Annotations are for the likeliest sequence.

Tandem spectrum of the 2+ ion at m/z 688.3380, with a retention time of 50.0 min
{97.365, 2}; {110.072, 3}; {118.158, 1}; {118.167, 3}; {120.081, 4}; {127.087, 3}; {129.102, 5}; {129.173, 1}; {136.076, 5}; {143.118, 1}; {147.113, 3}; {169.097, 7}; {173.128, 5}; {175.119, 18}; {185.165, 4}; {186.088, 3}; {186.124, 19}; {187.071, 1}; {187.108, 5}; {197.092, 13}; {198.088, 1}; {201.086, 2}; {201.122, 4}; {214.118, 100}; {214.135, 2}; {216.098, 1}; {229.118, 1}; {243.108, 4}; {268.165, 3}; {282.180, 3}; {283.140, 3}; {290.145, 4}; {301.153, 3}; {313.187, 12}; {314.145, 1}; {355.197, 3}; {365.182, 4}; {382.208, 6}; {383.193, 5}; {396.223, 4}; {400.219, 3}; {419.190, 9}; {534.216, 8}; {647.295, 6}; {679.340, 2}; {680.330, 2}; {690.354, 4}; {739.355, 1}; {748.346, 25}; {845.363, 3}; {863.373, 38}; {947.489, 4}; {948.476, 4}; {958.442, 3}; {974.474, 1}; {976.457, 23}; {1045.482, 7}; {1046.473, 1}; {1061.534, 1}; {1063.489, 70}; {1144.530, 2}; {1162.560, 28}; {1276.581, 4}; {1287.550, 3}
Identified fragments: {"169.097": "internal-VS-18", "173.128": "internal-SL-28", "175.119": "y(1)", "186.124": "a(2)", "187.108": "internal-VS", "197.092": "b(2)-17", "201.122": "internal-SL", "214.118": "b(2)", "229.118": "internal-LD", "283.140": "internal-NVS-18", "290.145": "y(2)", "301.153": "internal-NVS", "313.187": "b(3)", "382.208": "b(4)-18", "383.193": "b(4)-17", "400.219": "b(4)", "419.190": "y(3)", "534.216": "y(4)", "647.295": "y(5)", "748.346": "y(6)", "845.363": "y(7)-18", "863.373": "y(7)", "958.442": "y(8)-18", "976.457": "y(8)", "1045.482": "y(9)-18", "1046.473": "y(9)-17", "1063.489": "y(9)", "1162.560": "y(10)"}
Ranked matches:
#1 VNVSLDTLDEDR	99%
Calculated mass: 1374.6627 Da; Mass error: -0.9 ppm; Intensity explained: 81%; Bond coverage: 10 of 11; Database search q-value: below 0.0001; Order not fixed by the main ion series: V1-N2

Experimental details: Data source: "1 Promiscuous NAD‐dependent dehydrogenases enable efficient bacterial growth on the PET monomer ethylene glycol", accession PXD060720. The sample is from Paracoccus denitrificans SD1. Sample conditions: material: cells. The peptides result from digestion with trypsin. Tandem mass spectra were obtained on Orbitrap Exploris 480 by means of HCD fragmentation.